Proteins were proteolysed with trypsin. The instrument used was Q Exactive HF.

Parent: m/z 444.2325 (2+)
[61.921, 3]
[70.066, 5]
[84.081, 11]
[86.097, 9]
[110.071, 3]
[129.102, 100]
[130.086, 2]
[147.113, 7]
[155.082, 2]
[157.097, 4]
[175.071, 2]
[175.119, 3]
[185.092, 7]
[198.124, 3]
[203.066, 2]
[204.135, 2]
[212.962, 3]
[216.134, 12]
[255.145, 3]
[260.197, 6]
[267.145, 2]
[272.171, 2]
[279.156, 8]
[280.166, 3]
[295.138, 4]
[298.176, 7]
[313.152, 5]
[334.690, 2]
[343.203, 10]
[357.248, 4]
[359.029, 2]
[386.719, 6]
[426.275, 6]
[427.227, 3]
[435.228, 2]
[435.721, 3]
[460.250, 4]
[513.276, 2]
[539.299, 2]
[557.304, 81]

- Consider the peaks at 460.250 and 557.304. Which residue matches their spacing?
  Delta = 97.054; match: proline (P) (residue mass 97.053).

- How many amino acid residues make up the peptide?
  8 amino acid residues.

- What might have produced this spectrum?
  DSKPSTPR
How sure: 99%

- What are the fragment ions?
  175.119 [y1], 272.171 [y2], 460.250 [y4], 557.304 [y5], 279.156 [y5++], 343.203 [y6++], 386.719 [y7++], 203.066 [b2], 255.145 [y2-NH3], 334.690 [y6-NH3++], 313.152 [b3-H2O], 175.071 [a2], 435.228 [p-H2O++], 435.721 [p-NH3++], 157.097 [int PS-CO], 185.092 [int PS], 198.124 [int SK-H2O], 216.134 [int SK], 70.066 [immonium P], 84.081 [immonium K-NH3]

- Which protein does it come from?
  Nucleophosmin (NPM1, Q3T160), residues 214 to 221; number of other genes with the same peptide: 3.